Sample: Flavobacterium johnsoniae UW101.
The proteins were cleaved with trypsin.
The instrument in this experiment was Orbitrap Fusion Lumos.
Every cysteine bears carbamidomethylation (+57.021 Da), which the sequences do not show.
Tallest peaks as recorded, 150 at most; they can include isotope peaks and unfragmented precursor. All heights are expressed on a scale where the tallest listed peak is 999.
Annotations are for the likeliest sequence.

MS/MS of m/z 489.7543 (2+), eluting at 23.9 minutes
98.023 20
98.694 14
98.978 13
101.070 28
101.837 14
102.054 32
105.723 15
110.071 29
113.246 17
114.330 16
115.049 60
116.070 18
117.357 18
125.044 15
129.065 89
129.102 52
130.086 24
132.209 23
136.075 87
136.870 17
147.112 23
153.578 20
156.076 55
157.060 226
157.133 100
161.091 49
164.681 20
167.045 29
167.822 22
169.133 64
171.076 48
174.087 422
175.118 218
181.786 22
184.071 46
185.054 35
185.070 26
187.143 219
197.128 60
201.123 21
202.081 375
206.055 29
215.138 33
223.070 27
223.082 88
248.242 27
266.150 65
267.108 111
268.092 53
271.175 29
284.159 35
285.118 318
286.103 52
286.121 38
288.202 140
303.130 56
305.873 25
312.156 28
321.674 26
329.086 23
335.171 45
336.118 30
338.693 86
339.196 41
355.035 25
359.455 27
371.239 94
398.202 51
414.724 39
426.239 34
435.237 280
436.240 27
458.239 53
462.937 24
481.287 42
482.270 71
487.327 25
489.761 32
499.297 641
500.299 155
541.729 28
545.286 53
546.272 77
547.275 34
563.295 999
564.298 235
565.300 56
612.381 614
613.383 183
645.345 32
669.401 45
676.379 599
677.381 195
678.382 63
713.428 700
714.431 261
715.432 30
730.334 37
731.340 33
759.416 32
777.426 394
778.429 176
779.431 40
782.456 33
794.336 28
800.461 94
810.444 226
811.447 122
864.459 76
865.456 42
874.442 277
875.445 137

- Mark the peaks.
  * 175.118 = y_1 +R
* 288.202 = y_2 +I
* 435.237 = y_3 +M(ox)
* 563.295 = y_4 +Q
* 676.379 = y_5 +I
* 338.693 = y_5^2
* 777.426 = y_6 +T
* 864.459 = y_7 +S
* 202.081 = b_2 +NS
* 303.130 = b_3 +T
* 271.175 = y_2-NH3
* 371.239 = y_3-CH4SO
* 499.297 = y_4-CH4SO
* 545.286 = y_4-H2O
* 546.272 = y_4-NH3
* 612.381 = y_5-CH4SO
* 713.428 = y_6-CH4SO
* 759.416 = y_6-H2O
* 800.461 = y_7-CH4SO
* 184.071 = b_2-H2O
* 185.054 = b_2-NH3
* 285.118 = b_3-H2O
* 286.103 = b_3-NH3
* 398.202 = b_4-H2O
* 174.087 = a_2
* 187.143 = internal TI-CO
* 197.128 = internal TI-H2O
* 215.138 = internal TI
* 101.070 = imm. Q
* 286.121 = b_3-H2O+i
* 339.196 = y_5^2+i
* 436.240 = y_3+i
* 500.299 = y_4-CH4SO+i
* 547.275 = y_4-NH3+i
* 564.298 = y_4+i
* 565.300 = y_4+2i
* 613.383 = y_5-CH4SO+i
* 677.381 = y_5+i
* 678.382 = y_5+2i
* 714.431 = y_6-CH4SO+i
* 715.432 = y_6-CH4SO+2i
* 778.429 = y_6+i
* 779.431 = y_6+2i
* 865.456 = y_7+i

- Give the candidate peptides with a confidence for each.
  NSTIQM(ox)IR (confident, 99%)

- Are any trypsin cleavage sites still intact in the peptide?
  Missed cleavages: none.